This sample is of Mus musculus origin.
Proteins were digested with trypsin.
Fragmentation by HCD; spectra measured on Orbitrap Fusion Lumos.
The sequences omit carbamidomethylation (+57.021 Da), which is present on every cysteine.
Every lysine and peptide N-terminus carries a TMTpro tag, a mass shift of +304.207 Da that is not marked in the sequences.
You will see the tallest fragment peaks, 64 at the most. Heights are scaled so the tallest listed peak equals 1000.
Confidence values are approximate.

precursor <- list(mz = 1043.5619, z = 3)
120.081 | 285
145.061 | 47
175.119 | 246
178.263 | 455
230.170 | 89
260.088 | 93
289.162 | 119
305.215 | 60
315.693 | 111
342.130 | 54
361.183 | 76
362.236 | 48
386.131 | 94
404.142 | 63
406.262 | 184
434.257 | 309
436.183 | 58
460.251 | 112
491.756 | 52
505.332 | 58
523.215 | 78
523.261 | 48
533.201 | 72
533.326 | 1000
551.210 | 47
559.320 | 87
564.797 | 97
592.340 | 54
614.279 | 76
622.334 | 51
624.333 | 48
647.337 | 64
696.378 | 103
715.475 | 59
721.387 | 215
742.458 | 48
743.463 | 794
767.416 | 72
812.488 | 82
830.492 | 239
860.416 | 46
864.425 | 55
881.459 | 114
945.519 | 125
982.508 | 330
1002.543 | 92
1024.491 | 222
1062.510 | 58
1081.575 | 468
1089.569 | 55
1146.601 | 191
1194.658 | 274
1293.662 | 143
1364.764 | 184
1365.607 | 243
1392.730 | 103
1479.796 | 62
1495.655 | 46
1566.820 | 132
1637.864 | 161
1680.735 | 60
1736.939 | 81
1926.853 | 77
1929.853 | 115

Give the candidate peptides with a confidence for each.
EVPISN[Deamidated]GSGFVVASDGLIVTNAHVVADR
ID confidence: 99%

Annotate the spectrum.
m/z 175.119: y1
m/z 361.183: y3
m/z 460.251: y4
m/z 559.320: y5
m/z 696.378: y6
m/z 767.416: y7
m/z 881.459: y8
m/z 982.508: y9
m/z 491.756: y9++
m/z 1081.575: y10
m/z 1194.658: y11
m/z 1364.764: y13
m/z 1479.796: y14
m/z 1566.820: y15
m/z 1637.864: y16
m/z 1736.939: y17
m/z 434.257: b1
m/z 533.326: b2
m/z 743.463: b4
m/z 830.492: b5
m/z 945.519: b6
m/z 1002.543: b7
m/z 1089.569: b8
m/z 1146.601: b9
m/z 1293.662: b10
m/z 1392.730: b11
m/z 864.425: y8-NH3
m/z 812.488: b5-H2O
m/z 406.262: a1
m/z 505.332: a2
m/z 145.061: GS internal
m/z 260.088: SN[Deamidated]G internal
m/z 120.081: imm. F
m/z 305.215: cleaved tag